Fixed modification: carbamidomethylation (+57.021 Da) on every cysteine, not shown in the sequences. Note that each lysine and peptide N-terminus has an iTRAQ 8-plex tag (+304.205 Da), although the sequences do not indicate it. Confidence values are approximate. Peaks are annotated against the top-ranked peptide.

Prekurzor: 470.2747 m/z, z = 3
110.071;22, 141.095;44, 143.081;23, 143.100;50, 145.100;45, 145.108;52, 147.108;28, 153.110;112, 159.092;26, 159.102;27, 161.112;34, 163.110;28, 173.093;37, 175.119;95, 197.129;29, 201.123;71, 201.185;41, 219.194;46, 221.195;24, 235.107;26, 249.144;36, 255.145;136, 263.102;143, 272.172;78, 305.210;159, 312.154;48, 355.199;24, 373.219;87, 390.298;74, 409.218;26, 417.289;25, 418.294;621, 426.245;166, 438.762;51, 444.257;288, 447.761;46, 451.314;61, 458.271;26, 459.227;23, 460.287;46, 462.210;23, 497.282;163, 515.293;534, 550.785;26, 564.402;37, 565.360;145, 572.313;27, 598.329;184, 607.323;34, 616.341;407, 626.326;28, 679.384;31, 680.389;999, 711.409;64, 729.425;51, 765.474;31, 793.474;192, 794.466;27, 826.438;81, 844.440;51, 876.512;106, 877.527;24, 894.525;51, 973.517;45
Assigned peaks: 143.081 [internal AA], 173.093 [internal TA], 175.119 [y1], 235.107 [internal FD-CO], 249.144 [y5-H2O^2], 255.145 [y2-NH3], 263.102 [internal FD], 272.172 [y2], 305.210 [tag ion], 373.219 [y3], 390.298 [a1], 418.294 [b1], 426.245 [y4-H2O], 444.257 [y4], 497.282 [y5-H2O], 515.293 [y5], 565.360 [b2], 598.329 [y6-H2O], 616.341 [y6], 680.389 [b3], 711.409 [y7-H2O], 729.425 [y7], 793.474 [b4], 826.438 [y8-H2O], 844.440 [y8], 876.512 [b5-H2O], 894.525 [b5], 973.517 [y9-H2O]
Match: IFDLTAATPR [99%]
Modified residues: only the fixed ones | Chemical formula: C57[13C]7H105N16[15N]O18 | Matched intensity: 79% | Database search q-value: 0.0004 | Protein: Methyltransferase domain-containing protein (PTTT1_LOCUS3996, A0A8J9X2X1) | Protein positions: 103-112 | Taxon: Phaeodactylum tricornutum | Observed mass: 1407.802 Da | Order not fixed by the main ion series: none

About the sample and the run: Sample source (organism): Phaeodactylum tricornutum. Sample details: material: cells. Proteolysis: trypsin. These spectra were measured on LTQ Orbitrap Velos.